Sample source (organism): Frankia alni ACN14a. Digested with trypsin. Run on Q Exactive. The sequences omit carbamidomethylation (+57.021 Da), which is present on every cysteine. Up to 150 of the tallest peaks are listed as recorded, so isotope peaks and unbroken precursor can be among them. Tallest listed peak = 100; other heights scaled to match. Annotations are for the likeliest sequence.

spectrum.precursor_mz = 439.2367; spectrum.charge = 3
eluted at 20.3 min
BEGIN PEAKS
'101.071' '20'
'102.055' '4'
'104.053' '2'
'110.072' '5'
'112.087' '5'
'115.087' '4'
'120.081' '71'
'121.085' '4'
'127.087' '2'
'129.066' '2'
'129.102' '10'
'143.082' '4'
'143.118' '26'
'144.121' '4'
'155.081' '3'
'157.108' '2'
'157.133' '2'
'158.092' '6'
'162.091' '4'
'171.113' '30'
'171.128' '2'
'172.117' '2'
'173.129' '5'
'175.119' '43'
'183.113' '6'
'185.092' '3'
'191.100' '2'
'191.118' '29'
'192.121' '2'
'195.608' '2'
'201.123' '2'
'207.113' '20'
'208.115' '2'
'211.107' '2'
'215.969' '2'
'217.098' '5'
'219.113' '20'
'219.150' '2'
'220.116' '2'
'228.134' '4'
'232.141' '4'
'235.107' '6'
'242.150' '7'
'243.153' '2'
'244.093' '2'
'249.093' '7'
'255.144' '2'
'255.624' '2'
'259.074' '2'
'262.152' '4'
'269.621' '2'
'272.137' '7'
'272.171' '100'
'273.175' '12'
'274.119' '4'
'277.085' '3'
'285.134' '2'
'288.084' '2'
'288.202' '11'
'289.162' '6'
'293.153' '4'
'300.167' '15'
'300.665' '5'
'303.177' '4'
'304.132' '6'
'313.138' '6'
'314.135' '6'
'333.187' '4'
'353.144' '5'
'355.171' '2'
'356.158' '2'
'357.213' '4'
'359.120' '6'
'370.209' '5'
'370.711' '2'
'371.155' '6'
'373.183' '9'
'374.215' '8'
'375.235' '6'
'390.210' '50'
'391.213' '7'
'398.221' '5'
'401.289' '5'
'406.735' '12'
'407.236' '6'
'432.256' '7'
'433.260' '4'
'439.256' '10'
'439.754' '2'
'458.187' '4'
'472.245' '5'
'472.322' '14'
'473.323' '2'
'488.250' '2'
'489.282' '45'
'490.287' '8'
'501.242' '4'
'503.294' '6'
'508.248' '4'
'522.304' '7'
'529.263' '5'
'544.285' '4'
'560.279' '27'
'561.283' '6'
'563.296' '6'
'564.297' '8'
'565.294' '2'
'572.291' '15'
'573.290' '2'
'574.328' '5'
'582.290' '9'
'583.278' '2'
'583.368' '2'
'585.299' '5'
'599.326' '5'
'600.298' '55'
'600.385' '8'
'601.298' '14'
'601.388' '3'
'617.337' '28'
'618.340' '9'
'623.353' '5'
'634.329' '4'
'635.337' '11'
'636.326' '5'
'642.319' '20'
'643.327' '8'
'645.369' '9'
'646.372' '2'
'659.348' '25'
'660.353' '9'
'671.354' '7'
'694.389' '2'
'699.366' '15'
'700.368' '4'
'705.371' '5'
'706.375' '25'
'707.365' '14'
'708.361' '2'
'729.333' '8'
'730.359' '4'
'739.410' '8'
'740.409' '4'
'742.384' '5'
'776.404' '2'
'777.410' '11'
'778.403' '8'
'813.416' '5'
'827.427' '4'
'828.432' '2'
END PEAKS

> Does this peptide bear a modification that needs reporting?
No, none to report.

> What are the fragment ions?
ion	m/z
y(1)	175.119
y(2)	289.162
y(3)	390.210
y(3) 2+	195.608
y(4)	489.282
y(5)	617.337
b(3)	357.213
b(4)	472.245
b(5)	529.263
b(6)	600.298
b(7)	699.366
b(8)	827.427
y(1)-H2O	157.108
y(1)-NH3	158.092
y(2)-NH3	272.137
y(3)-NH3	373.183
y(5)-H2O	599.326
y(5)-H2O 2+	300.167
y(11)-H2O 2+	585.299
b(6)-H2O	582.290
b(6)-NH3	583.278
internal GAV	228.134
internal DGA	244.093
internal DDG	288.084
internal DDGA	359.120
immonium Q	101.071
immonium R-NH3	112.087
y(5)-H2O 2+ isotope	300.665
y(3) isotope	391.213
y(4) isotope	490.287
b(6) isotope	601.298
y(5) isotope	618.340
b(7) isotope	700.368
b(8) isotope	828.432

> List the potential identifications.
- KLDDGAVQVTNR, 99%
Probable co-eluting peptide: VAAAMVASR, charge 2, m/z 438.24; its peaks: b(2) 171.113, b(3) 242.150, y(2) 262.152, y(3) 333.187, y(4) 432.256, y(5) 563.296, y(7) 705.371